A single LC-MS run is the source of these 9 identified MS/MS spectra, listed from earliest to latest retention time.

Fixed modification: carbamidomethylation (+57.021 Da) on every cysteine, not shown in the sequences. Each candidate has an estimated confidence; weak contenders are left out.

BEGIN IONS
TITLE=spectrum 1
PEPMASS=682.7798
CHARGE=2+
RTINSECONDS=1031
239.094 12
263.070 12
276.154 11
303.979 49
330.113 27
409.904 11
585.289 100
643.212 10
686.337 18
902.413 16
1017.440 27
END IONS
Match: EAM[+15.9949]DSETPPDEK (strong, 90%)
Source protein: MICOS complex subunit MIC60 (immt, Q6PFS4)
Taxon: Danio rerio
Order not shown by the fragments: E1-M3, S5-E6, P8-D10, E11-K12
Peak assignments:
263.070	internal M[+15.9949]D
276.154	y2
330.113	b3-H2O
585.289	y5
686.337	y6
902.413	y8
1017.440	y9

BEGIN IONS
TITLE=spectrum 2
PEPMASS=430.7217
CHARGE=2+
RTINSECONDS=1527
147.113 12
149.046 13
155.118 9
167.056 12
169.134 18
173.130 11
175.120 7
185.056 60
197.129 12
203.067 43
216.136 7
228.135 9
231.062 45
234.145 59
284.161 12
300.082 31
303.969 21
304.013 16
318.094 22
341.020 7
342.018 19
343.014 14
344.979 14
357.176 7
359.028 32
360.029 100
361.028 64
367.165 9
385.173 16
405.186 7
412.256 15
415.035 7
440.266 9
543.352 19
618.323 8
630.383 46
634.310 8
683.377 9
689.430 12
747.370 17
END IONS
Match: DDSIPVSK (strong, 95%)
Source protein: Electron transfer flavoprotein-ubiquinone oxidoreductase (etfdh, Q66I16)
Taxon: Danio rerio
Order not shown by the fragments: I4-V6
Peak assignments:
147.113	y1
203.067	a2
216.136	y2-H2O
231.062	b2
234.145	y2
284.161	internal PVS
300.082	b3-H2O
318.094	b3
412.256	y4-H2O
543.352	y5
630.383	y6

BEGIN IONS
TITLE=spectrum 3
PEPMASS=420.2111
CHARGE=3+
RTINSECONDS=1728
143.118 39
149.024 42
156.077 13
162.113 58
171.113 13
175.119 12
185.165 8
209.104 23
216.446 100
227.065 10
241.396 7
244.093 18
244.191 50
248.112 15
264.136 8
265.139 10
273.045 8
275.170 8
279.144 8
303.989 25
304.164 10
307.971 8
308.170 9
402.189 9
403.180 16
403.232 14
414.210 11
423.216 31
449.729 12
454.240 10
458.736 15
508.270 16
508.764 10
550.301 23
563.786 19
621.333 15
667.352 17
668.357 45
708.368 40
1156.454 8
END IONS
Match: DQVAHSAFVER (very strong, 99%)
Source protein: Heat shock protein HSP 90-beta (hsp90ab1, O57521)
Taxon: Danio rerio
Order not shown by the fragments: D1-Q2
Peak assignments:
175.119	y1
227.065	b2-NH3
244.093	b2
304.164	y2
308.170	internal VAH
403.232	y3
414.210	prec-H2O+++
423.216	y7++
449.729	y8-H2O++
458.736	y8++
508.270	y9++
550.301	y4
563.786	y10-NH3++
621.333	y5
708.368	y6

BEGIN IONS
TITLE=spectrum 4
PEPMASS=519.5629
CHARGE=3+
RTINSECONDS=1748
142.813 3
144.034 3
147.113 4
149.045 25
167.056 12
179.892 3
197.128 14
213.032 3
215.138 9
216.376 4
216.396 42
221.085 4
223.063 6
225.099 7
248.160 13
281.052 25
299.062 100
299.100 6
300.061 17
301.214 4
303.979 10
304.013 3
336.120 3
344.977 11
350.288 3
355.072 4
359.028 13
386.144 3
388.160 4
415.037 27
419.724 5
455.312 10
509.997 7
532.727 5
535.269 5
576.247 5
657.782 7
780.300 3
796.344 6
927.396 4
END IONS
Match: EIYSHMTCATDTK (strong, 90%)
Source protein: Guanine nucleotide-binding protein G(T) subunit alpha-2 isoform X1 (gnat2, A0AC58G638)
Taxon: Danio rerio
Order not shown by the fragments: E1-I2, T7-C8, A9-D11
Peak assignments:
147.113	y1
215.138	a2
248.160	y2
532.727	y9++
535.269	y5
576.247	y10++
657.782	y11++
796.344	y7
927.396	y8

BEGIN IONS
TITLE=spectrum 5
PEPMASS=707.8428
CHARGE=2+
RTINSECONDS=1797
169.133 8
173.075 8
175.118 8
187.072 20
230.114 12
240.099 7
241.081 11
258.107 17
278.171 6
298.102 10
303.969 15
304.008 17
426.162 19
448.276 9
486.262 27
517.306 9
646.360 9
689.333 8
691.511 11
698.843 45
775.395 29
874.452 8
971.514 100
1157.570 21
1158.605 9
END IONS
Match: QEGEPVEETAVAR (very strong, 99%)
Source protein: Iron-sulfur cluster assembly enzyme b (iscub, F1QM53)
Taxon: Danio rerio
Order not shown by the fragments: Q1-E2, G3-E4, T9-A12
Peak assignments:
175.118	y1
187.072	internal EG
230.114	a2
240.099	b2-H2O
241.081	b2-NH3
258.107	b2
298.102	b3-NH3
426.162	b4-H2O
486.262	y9++
517.306	y5
646.360	y6
698.843	prec-H2O++
775.395	y7
874.452	y8
971.514	y9
1157.570	y11

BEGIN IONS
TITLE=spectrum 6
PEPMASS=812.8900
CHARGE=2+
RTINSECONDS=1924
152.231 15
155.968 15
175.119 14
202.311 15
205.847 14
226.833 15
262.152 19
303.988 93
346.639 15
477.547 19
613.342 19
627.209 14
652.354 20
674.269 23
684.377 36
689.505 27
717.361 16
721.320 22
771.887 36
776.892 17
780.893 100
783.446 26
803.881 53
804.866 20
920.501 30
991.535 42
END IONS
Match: EEEM[+15.9949]VAHVANNPIR (strong, 90%)
Source protein: Phosphodiesterase (pde6c, Q6P4P8)
Taxon: Danio rerio
Order not shown by the fragments: E1-V5, N10-I13
Peak assignments:
175.119	y1
613.342	y5
684.377	y6
780.893	prec-CH4SO++
783.446	y7
803.881	prec-H2O++
920.501	y8
991.535	y9

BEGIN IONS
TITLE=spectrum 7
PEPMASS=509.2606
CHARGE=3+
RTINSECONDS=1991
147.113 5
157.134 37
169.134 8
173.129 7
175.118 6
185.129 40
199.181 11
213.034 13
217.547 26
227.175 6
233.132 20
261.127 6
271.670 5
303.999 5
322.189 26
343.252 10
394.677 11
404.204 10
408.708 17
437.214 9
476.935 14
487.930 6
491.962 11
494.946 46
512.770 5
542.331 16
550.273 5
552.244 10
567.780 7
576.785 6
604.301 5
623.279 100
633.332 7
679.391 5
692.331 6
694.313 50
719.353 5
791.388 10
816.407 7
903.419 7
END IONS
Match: M[+15.9949]LLESEQHPGQLK (strong, 90%)
Source protein: Pyrroline-5-carboxylate reductase 1a isoform X1 (pycr1a, A0AC58II33)
Taxon: Danio rerio
Order not shown by the fragments: M1-L2, E4-Q7, P9-L12
Peak assignments:
147.113	y1
233.132	a2
261.127	b2
271.670	y5++
487.930	prec-CH4SO+++
542.331	y5
567.780	y10-H2O++
576.785	y10++
633.332	y11++
679.391	y6

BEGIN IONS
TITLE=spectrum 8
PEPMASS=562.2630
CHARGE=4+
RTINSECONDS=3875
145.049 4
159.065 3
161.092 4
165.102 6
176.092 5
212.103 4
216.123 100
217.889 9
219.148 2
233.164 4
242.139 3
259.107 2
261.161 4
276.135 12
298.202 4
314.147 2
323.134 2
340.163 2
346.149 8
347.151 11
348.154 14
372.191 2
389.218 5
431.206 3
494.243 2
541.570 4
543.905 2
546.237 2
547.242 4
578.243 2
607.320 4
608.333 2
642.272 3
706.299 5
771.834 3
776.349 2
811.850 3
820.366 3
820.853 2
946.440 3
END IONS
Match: FQIFAPNQQQMHVMDHM[+15.9949]K (strong, 90%)
Source protein: ES1 protein, mitochondrial (es1, Q90257)
Taxon: Danio rerio
Order not shown by the fragments: F1-Q2, F4-A5, N7-H12, V13-M14, H16-K18
Peak assignments:
259.107	b2-NH3
276.135	b2
340.163	internal PNQ
372.191	b3-NH3
389.218	b3
431.206	y3
546.237	y4
547.242	y13+++
578.243	y9-NH3++
607.320	b5
642.272	y10-NH3++
706.299	y11-NH3++
771.834	y12++
776.349	y6
811.850	y13-NH3++
820.366	y13++

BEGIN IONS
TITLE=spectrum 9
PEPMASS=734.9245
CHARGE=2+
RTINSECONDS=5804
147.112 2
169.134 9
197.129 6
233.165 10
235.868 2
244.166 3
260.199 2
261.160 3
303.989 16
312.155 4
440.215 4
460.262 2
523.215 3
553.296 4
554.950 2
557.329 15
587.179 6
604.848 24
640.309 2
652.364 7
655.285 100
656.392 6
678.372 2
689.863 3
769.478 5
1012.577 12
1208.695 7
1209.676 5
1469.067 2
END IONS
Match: IFPVDQLVPEAIK (very strong, 99%)
Source protein: Enoyl-CoA hydratase, mitochondrial (echs1, Q7ZZ04)
Taxon: Danio rerio
Order not shown by the fragments: P3-V4, D5-Q6, P9-A11
Peak assignments:
147.112	y1
233.165	a2
260.199	y2
261.160	b2
312.155	internal PVD
440.215	internal PVDQ
553.296	internal PVDQL
557.329	y5
604.848	y11++
652.364	internal PVDQLV
656.392	y6
678.372	y12++
769.478	y7
1012.577	y9
1208.695	y11

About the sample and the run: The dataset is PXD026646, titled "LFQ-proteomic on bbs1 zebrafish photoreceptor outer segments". The sample comes from Danio rerio. Sample details: material: photoreceptor outer segments (retina); genotype: wild type sibling; time: adult, 5 months; extract: sucrose gradient enriched outer segments. The protease here was trypsin. Instrument: Q Exactive HF, HCD.